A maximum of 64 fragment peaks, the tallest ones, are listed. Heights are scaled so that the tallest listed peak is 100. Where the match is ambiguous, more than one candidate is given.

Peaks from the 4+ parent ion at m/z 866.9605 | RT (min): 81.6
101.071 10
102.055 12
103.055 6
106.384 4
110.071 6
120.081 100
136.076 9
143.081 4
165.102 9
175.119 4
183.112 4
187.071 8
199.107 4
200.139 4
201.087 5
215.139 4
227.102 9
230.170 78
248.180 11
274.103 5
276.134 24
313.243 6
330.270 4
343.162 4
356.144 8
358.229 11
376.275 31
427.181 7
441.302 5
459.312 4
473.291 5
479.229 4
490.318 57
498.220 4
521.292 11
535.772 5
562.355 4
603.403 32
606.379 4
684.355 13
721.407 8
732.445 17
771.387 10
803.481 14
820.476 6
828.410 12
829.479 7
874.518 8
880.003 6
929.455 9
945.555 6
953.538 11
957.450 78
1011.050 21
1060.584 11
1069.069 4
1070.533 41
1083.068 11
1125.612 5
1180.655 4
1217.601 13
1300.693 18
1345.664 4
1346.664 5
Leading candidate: (tmt)-QYYSGEIFQVDFTK(tmt)PEEAAAEINK(tmt)
How sure: 99%
PTMs: a TMT 6/10/11-plex tag on the N-terminus, a TMT 6/10/11-plex tag on K14 and a TMT 6/10/11-plex tag on K24
Molecular formula: C150[13C]12H245N32[15N]3O48
Error: +0.3 ppm
Explained intensity: 89%
Backbone bonds with an ion: 21 of 23
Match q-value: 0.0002
Protein: Alpha-1-antitrypsin homolog (LOC100706723, I3IY14)
Position in protein: 150-173
Observed mass: 3463.813 Da
Order taken from the database: P15-E17
Explained peaks: 101.071 [Imm-Q], 102.055 [Imm-E], 120.081 [Imm-F], 136.076 [Imm-Y], 143.081 [internal-AA], 187.071 [internal-GE], 199.107 [internal-PE-CO], 201.087 [internal-EA], 227.102 [internal-PE], 230.170 [cleaved tag], 274.103 [internal-SGE], 276.134 [internal-FQ], 343.162 [internal-QVD], 356.144 [internal-PEE], 358.229 [b_1], 376.275 [y_1], 427.181 [internal-PEEA], 441.302 [internal-TK(tmt)-H2O], 459.312 [internal-TK(tmt)], 490.318 [y_2], 498.220 [internal-PEEAA], 521.292 [b_2], 603.403 [y_3], 606.379 [internal-FTK(tmt)], 684.355 [b_3], 721.407 [internal-DFTK(tmt)], 732.445 [y_4], 771.387 [b_4], 803.481 [y_5], 820.476 [y_11-H2O++], 828.410 [b_5], 829.479 [y_11++], 874.518 [y_6], 880.003 [y_12++], 929.455 [a_6], 945.555 [y_7], 953.538 [y_13++], 957.450 [b_6], 1011.050 [y_14++], 1060.584 [y_15++], 1070.533 [b_7], 1083.068 [b_14++], 1217.601 [b_8], 1300.693 [y_10], 1345.664 [b_9], 1346.664 [b_9 isotope]

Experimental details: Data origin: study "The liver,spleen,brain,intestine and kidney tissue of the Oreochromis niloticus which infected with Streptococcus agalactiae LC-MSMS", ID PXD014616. Source organism: Oreochromis niloticus niloticus. Sample details: fraction: 10. Enzyme: trypsin. Measured on Q Exactive (HCD).